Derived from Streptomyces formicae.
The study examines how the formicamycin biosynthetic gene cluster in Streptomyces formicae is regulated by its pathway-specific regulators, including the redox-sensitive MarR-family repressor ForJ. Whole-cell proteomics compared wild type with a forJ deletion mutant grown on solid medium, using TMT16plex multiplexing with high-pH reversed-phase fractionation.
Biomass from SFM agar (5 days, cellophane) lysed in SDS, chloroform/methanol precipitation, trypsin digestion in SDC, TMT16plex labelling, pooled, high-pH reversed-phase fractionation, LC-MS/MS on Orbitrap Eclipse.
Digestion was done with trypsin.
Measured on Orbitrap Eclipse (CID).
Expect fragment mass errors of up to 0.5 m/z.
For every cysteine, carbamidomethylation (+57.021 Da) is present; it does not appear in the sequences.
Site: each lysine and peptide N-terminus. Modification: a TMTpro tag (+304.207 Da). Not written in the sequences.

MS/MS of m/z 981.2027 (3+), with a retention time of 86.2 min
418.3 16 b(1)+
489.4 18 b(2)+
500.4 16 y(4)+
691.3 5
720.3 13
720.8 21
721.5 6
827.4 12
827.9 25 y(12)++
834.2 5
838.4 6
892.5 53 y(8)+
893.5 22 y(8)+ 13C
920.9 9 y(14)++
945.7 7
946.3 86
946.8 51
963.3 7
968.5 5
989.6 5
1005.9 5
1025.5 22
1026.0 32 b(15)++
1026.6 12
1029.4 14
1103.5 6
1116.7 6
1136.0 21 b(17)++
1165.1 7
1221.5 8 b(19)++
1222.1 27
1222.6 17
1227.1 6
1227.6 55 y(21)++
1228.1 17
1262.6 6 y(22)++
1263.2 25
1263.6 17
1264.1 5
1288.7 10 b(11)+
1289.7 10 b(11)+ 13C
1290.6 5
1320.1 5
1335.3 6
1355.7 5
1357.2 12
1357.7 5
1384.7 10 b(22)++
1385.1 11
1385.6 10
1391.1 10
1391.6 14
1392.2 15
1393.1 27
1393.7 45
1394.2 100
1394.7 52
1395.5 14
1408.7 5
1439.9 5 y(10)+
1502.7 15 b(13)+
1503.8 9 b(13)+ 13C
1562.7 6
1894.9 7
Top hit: LAPSMGGAIADVDKDGYGDLIVR, confident
Modified residues: only the fixed ones; Calculated mass: 2940.5876 Da; Matched intensity: 31%; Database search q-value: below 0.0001; Organism: Streptomyces formicae; Residues the ladder does not order: P3-I9, A10-D11, V12-D13, K14-D15, G16-Y17, G18-D19, L20-V22